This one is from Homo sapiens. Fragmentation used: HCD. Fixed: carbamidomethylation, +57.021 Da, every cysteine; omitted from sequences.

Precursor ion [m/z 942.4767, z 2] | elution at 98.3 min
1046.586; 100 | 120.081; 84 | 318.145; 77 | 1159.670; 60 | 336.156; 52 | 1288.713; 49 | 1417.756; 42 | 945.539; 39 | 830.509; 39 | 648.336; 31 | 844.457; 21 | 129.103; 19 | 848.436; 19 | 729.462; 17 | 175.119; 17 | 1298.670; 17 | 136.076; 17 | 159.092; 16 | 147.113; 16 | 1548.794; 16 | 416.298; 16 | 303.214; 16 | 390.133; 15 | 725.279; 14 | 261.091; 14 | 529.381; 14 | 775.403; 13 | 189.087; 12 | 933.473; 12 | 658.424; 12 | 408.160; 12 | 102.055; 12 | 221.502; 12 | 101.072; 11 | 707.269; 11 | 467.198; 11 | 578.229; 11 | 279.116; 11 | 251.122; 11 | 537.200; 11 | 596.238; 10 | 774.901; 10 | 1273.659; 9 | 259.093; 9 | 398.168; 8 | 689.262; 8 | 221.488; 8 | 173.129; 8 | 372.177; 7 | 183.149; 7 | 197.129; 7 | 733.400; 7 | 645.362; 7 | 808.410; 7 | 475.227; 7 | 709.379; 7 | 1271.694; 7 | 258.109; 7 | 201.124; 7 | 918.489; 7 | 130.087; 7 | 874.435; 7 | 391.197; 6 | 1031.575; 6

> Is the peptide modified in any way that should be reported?
None.

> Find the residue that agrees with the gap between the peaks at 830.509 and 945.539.
Gap of 115.030 observed, consistent with residue mass 115.027 for aspartate (D).

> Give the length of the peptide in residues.
Length: 16 residues.

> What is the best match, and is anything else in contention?
  STFMEELTDTAEIIRK 0.99

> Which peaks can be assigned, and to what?
y1 +K 147.113
y2 +R 303.214
y3 +I 416.298
y4 +I 529.381
y5 +E 658.424
y6 +A 729.462
y7 +T 830.509
y8 +D 945.539
y9 +T 1046.586
y10 +L 1159.670
y11 +E 1288.713
y12 +E 1417.756
y12^2+ 709.379
y13 +M 1548.794
y13^2+ 774.901
y14^2+ +F 848.436
b2 +ST 189.087
b3 +F 336.156
b4 +M 467.198
b5 +E 596.238
b6 +E 725.279
y1-H2O 129.103
y1-NH3 130.087
y11-NH3 1271.694
b3-H2O 318.145
b5-H2O 578.229
b6-H2O 707.269
precursor-H2O^2+ 933.473
FM-CO internal 251.122
EE internal 259.093
ME internal 261.091
FM internal 279.116
EEL internal 372.177
MEE internal 390.133
FME internal 408.160
FMEE internal 537.200
immonium E 102.055
immonium F 120.081
y13^2+ 13C 775.403